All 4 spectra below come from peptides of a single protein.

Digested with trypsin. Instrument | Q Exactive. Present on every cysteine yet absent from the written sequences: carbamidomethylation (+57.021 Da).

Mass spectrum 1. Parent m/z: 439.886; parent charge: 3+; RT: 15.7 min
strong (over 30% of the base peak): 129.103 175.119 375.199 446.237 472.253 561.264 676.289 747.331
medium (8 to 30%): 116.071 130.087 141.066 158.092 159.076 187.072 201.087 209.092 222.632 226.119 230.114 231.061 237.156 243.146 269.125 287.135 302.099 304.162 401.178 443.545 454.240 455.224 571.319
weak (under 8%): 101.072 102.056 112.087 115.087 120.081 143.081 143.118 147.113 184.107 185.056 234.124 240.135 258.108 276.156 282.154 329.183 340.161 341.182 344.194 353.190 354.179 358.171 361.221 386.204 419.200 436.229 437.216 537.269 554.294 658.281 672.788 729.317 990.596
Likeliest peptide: NKTQVADDAAER, probability 99%
Explained peaks:
imm Q	101.072
imm E	102.056
imm R-NH3	112.087
AA-CO internal	115.087
AA internal	143.081
y1-NH3	158.092
AD-CO internal	159.076
y1	175.119
AD internal	187.072
AE internal	201.087
b2-NH3	226.119
TQ internal	230.114
DD internal	231.061
b2	243.146
DAA internal	258.108
y2-NH3	287.135
ADD internal	302.099
y2	304.162
TQV internal	329.183
b3	344.194
y3-NH3	358.171
y3	375.199
y4	446.237
b4-H2O	454.240
b4-NH3	455.224
b4	472.253
b5-NH3	554.294
y5	561.264
b5	571.319
y6-H2O	658.281
y6	676.289
y7-H2O	729.317
y7	747.331

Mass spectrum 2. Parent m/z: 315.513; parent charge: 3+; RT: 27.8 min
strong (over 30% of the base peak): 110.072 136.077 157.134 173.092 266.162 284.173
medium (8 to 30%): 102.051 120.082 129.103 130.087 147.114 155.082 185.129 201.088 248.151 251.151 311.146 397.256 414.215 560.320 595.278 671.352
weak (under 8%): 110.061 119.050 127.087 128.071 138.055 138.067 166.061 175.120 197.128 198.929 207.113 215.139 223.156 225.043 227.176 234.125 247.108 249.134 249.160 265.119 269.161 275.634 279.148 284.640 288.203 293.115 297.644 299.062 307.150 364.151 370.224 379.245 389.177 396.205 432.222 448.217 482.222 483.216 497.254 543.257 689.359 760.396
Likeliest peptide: AIAEYIHK, probability 99%
Explained peaks:
imm H	110.072
y1-H2O	129.103
y1-NH3	130.087
imm Y	136.077
y1	147.114
a2	157.134
AE-CO internal	173.092
b2	185.129
AE internal	201.088
IH-CO internal	223.156
IH internal	251.151
EY-CO internal	265.119
y2-H2O	266.162
y2	284.173
EY internal	293.115
AEY internal	364.151
y3-H2O	379.245
y3	397.256
YIH internal	414.215
EYIH internal	543.257
y4	560.320
y5-H2O	671.352
y5	689.359
y6	760.396

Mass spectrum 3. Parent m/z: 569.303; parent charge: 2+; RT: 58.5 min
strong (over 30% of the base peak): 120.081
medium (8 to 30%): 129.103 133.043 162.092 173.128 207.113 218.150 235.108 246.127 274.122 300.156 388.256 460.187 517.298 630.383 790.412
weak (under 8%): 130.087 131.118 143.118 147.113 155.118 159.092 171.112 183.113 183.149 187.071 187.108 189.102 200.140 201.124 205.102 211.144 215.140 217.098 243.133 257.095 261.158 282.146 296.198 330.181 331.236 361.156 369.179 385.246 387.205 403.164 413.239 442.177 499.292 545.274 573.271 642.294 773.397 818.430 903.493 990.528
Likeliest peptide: FSLCLEGIAK, probability 99%
Explained peaks:
imm F	120.081
y1-H2O	129.103
y1-NH3	130.087
imm C(cam)	133.043
GI-CO internal	143.118
y1	147.113
GI internal	171.112
EG internal	187.071
y2-H2O	200.140
y2-NH3	201.124
a2	207.113
LE-CO internal	215.140
b2-H2O	217.098
y2	218.150
b2	235.108
LE internal	243.133
LC-CO internal	246.127
LC internal	274.122
LEG-H2O internal	282.146
LEG internal	300.156
b3-H2O	330.181
y3	331.236
SLC internal	361.156
LCL internal	387.205
y4	388.256
CLE internal	403.164
LEGI internal	413.239
CLEG internal	460.187
y5-H2O	499.292
y5	517.298
y6	630.383
y7	790.412
y8	903.493
y9	990.528

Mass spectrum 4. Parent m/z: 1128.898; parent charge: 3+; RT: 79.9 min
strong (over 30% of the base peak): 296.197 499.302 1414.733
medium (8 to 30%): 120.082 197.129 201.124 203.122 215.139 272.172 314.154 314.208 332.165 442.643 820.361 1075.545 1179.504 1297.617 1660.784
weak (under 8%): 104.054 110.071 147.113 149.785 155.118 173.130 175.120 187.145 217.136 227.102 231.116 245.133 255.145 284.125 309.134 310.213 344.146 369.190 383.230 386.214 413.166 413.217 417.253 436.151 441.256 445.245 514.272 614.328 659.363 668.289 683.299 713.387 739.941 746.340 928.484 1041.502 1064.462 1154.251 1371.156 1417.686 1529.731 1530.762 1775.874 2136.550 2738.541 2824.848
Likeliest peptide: LTVMLSFPADEVGNHLMDPEIFNTVDINPR, probability 99%
Explained peaks:
imm M	104.054
imm H	110.071
imm F	120.082
TV-CO internal	173.130
y1	175.120
a2	187.145
b2-H2O	197.129
TV internal	201.124
VM-CO internal	203.122
b2	215.139
ML-CO internal	217.136
PE internal	227.102
VM internal	231.116
ML internal	245.133
y2-NH3	255.145
y2	272.172
PAD internal	284.125
b3-H2O	296.197
TVM-H2O internal	314.154
b3	314.208
TVM internal	332.165
DEV internal	344.146
y3-NH3	369.190
y3	386.214
PADE internal	413.166
a4	417.253
b4	445.245
y4	499.302
y5	614.328
y6	713.387
y8	928.484
y18^2+	1041.502
b10	1075.545
y12	1414.733
y13	1529.731
y14	1660.784

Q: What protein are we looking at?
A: F420-0--gamma-glutamyl ligase (FUT82_04200, A0A0B7GWU1, Treponema phagedenis).

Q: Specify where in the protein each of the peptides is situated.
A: FSLCLEGIAK (93-102), LTVMLSFPADEVGNHLMDPEIFNTVDINPR (107-136), AIAEYIHK (337-344), NKTQVADDAAER (345-356).

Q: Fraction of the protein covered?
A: Together they cover 60 out of 397 residues (15%).